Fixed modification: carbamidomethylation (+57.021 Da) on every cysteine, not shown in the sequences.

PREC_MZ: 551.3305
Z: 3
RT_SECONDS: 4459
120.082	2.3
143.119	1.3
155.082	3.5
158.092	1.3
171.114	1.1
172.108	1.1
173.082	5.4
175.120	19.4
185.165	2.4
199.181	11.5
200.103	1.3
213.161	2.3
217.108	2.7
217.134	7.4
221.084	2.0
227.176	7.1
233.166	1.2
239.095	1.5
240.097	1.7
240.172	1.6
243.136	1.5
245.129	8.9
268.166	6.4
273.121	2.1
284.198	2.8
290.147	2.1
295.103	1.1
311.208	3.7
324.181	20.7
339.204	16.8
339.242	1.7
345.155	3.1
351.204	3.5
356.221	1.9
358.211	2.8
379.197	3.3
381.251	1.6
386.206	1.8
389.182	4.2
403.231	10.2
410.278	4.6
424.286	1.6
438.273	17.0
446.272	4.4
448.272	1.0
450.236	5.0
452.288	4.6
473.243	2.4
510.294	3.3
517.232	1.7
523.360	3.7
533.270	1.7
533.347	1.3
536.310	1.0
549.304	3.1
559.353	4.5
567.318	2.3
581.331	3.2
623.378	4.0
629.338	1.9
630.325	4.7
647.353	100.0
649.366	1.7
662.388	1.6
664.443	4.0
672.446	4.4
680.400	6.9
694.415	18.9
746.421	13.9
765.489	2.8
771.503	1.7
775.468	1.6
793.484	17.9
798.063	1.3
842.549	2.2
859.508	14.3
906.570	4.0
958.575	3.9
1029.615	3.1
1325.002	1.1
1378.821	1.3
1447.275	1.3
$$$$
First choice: ILEPGLAVLVPFIDR
Chance of being right: 99%
Modifications: none; Molecular formula: C79H130N18O20; Error: -0.7 ppm; Intensity explained: 76%; Bond coverage: 11 of 14; Protein: Band 7 domain-containing protein (FUG_LOCUS89535, A0A2H3H408); Species: Gibberella zeae; Measured neutral mass: 1650.970 Da; Order not fixed by the main ion series: P4-G5, P11-F12
Peak labels: 647.353 [y5] | 324.181 [y5^2] | 175.120 [y1] | 694.415 [b7] | 793.484 [b8] | 438.273 [int. PGLAV] | 339.204 [int. PGLA] | 859.508 [y7] | 746.421 [y6] | 199.181 [a2] | 403.231 [y3] | 245.129 [int. PF] | 217.134 [int. PF-CO] | 227.176 [b2] | 268.166 [int. PGL] | 630.325 [y5-NH3] | 623.378 [b6] | 906.570 [b9] | 958.575 [y8] | 155.082 [int. PG] | 510.294 [b5] | 1029.615 [y9] | 765.489 [a8] | 284.198 [int. LAV] | 358.211 [int. PFI] | 185.165 [int. VL-CO] | 473.243 [int. PFID] | 120.082 [imm. F] | 213.161 [int. VL] | 273.121 [y2-NH3] | 290.147 [y2] | 629.338 [y5-H2O] | 356.221 [b3] | 386.206 [y3-NH3] | 533.270 [y4-NH3] | 775.468 [b8-H2O] | 243.136 [int. LE] | 143.119 [int. GL-CO] | 158.092 [y1-NH3] | 171.114 [int. GL]

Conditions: Biological source: Fusarium graminearum. Stress granule-enriched fraction separated by SDS-PAGE; bands excised and trypsin digested; EASY-nLC-1000 with PepMap C18, 90 min gradient; Q Exactive, positive mode, data-dependent top-10 HCD. Sample details: extract: stress granule-enriched fraction. Peptides were generated by digestion with trypsin. The peptides were measured on Q Exactive.